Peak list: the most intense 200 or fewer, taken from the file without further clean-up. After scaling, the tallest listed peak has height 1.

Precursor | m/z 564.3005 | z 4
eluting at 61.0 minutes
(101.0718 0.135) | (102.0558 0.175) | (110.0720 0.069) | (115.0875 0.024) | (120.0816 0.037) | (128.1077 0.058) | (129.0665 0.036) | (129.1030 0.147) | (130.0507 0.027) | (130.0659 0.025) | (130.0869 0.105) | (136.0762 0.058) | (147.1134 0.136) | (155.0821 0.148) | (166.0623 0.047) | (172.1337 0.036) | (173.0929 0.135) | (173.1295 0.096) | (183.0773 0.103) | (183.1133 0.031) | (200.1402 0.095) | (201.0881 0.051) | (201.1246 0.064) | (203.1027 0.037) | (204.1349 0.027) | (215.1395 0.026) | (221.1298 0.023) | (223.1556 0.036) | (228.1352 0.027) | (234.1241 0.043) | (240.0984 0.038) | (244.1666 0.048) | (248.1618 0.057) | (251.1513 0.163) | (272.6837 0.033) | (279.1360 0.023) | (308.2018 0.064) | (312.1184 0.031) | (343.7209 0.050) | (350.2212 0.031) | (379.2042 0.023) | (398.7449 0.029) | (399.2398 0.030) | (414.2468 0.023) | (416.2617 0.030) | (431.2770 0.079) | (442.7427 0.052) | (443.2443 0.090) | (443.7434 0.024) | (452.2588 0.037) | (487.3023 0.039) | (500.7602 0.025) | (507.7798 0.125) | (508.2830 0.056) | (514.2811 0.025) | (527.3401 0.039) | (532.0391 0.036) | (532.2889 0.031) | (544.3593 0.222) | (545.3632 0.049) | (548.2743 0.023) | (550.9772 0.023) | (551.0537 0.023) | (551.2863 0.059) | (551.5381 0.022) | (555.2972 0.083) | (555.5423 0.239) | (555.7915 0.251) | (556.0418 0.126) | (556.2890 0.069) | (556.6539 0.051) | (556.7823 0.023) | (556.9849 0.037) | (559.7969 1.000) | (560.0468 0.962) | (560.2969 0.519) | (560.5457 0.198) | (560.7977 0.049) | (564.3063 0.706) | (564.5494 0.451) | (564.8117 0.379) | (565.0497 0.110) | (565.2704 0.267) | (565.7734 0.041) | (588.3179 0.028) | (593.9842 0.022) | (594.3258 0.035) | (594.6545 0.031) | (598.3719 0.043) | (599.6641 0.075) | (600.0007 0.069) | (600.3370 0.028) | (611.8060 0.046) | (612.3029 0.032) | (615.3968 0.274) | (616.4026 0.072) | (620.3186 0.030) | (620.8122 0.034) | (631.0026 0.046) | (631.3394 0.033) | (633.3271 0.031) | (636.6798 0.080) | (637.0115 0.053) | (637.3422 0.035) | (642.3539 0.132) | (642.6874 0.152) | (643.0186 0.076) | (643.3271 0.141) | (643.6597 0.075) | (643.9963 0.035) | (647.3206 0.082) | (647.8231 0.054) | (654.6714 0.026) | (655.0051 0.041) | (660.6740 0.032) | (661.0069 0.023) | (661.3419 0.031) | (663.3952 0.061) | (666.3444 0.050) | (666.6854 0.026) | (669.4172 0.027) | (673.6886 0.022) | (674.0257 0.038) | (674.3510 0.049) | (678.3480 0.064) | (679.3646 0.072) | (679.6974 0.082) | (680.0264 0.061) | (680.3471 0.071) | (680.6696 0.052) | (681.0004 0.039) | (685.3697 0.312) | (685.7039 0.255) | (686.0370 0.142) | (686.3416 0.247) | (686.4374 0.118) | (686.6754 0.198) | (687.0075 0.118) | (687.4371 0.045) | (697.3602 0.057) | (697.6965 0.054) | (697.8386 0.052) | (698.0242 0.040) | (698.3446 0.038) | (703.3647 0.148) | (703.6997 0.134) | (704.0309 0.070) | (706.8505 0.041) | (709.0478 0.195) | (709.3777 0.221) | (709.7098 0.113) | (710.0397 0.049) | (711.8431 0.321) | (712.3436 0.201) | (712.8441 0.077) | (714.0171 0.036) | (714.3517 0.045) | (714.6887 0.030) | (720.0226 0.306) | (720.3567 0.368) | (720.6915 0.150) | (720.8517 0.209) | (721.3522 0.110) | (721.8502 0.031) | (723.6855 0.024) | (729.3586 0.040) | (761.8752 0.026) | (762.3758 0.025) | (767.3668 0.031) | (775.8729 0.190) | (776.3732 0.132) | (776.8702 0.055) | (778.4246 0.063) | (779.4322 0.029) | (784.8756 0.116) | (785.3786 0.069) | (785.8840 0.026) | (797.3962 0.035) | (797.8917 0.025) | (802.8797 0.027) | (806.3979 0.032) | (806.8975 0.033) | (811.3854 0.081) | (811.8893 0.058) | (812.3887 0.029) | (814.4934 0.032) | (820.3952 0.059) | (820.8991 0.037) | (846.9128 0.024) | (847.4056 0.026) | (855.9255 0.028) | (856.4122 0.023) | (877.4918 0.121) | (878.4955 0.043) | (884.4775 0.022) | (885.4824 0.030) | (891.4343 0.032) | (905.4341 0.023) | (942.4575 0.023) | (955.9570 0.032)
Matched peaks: Q immonium 101.0718; a1 102.0558; y1-H2O 129.1030; y1-NH3 130.0869; y1 147.1134; a2 173.0929; b2-H2O 183.0773; b2 201.0881; y4²⁺ 272.6837; y5²⁺ 308.2018; b3-H2O 312.1184; y6²⁺ 343.7209; y7-NH3²⁺ 399.2398; y3-NH3 414.2468; y3 431.2770; y18⁴⁺ 514.2811; y19⁴⁺ 532.0391; y19⁴⁺ isotope 532.2889; y4 544.3593; y4 isotope 545.3632; y15³⁺ 556.6539; b10²⁺ 556.7823; y15³⁺ isotope 556.9849; parent-H2O⁴⁺ 559.7969; parent-NH3⁴⁺ 560.0468; parent-NH3⁴⁺ isotope 560.2969; parent-NH3⁴⁺ 2nd isotope 560.5457; parent-NH3⁴⁺ 3rd isotope 560.7977; y5-NH3 598.3719; y16³⁺ 599.6641; y16³⁺ isotope 600.0007; y16³⁺ 2nd isotope 600.3370; b11-H2O²⁺ 611.8060; b11-H2O²⁺ isotope 612.3029; y5 615.3968; y5 isotope 616.4026; b11²⁺ 620.8122; y17³⁺ 642.3539; y17³⁺ isotope 642.6874; y17³⁺ 2nd isotope 643.0186; b12-H2O²⁺ 647.3206; b12-H2O²⁺ isotope 647.8231; b18³⁺ 660.6740; b18³⁺ isotope 661.0069; b18³⁺ 2nd isotope 661.3419; y18³⁺ 685.3697; y18³⁺ isotope 685.7039; y18³⁺ 2nd isotope 686.0370; y6 686.4374; y6 isotope 687.4371; b19³⁺ 703.3647; b19³⁺ isotope 703.6997; b19³⁺ 2nd isotope 704.0309; y19³⁺ 709.0478; y19³⁺ isotope 709.3777; y19³⁺ 2nd isotope 709.7098; y19³⁺ 3rd isotope 710.0397; b13-H2O²⁺ 711.8431; b13-H2O²⁺ isotope 712.3436; b13-H2O²⁺ 2nd isotope 712.8441; b14-H2O²⁺ 775.8729; b14-H2O²⁺ isotope 776.3732; b14-H2O²⁺ 2nd isotope 776.8702; b14²⁺ 784.8756; b14²⁺ isotope 785.3786; b14²⁺ 2nd isotope 785.8840; b15-H2O²⁺ 811.3854; b15-H2O²⁺ isotope 811.8893; b15-H2O²⁺ 2nd isotope 812.3887; y7 814.4934; b15²⁺ 820.3952; b15²⁺ isotope 820.8991; b16-H2O²⁺ 846.9128
Interpretation: EAEQEAARRAQAEQAALRQK
Confidence in the match: firm, 99%
Not ruled out: -
Modifications: none; Formula: C91H156N34O33; Calculated monoisotopic mass: 2253.1574 Da; Precursor mass error: +6.9 ppm; Protein: Plectin (PLEC, Q15149); Protein positions: 2278-2297; Order taken from the database: A6-A10, A12-E13

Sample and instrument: The biological material was derived from Homo sapiens. Sample conditions: method: Q Exactive, LC-MS/MS. The peptides come from proteins digested with trypsin. Acquired with HCD fragmentation.